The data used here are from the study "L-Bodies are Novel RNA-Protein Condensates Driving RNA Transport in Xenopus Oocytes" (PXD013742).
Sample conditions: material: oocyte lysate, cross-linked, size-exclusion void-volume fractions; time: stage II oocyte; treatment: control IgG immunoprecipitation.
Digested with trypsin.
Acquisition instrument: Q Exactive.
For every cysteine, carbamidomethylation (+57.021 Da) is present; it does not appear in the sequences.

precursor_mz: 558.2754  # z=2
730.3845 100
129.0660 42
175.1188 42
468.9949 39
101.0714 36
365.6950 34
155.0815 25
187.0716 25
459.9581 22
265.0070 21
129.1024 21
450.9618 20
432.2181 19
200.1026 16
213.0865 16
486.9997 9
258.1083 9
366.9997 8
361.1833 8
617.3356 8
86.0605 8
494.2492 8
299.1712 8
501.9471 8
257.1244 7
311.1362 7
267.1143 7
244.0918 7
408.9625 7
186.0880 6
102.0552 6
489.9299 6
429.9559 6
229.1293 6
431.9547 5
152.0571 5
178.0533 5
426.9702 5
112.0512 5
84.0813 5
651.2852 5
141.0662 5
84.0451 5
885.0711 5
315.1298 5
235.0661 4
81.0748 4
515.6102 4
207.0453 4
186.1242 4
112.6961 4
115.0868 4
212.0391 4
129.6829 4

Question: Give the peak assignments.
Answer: 84.05 imm(E-H2O), 84.08 imm(K-NH3), 101.07 a2, 102.06 imm(E), 129.07 b2, 155.08 internal PG, 175.12 y1, 186.12 internal GK, 187.07 internal GE, 200.10 b3, 229.13 a4, 257.12 b4, 258.11 internal AGE, 361.18 y3, 365.70 y7^2, 494.25 y10^2, 730.38 y7

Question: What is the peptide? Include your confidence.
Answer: GAAGEPGKSGER (very high)

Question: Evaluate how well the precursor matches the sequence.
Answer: The expected m/z is 558.2756, making the error -0.4 ppm.

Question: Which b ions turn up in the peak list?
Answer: b2, b3 and b4.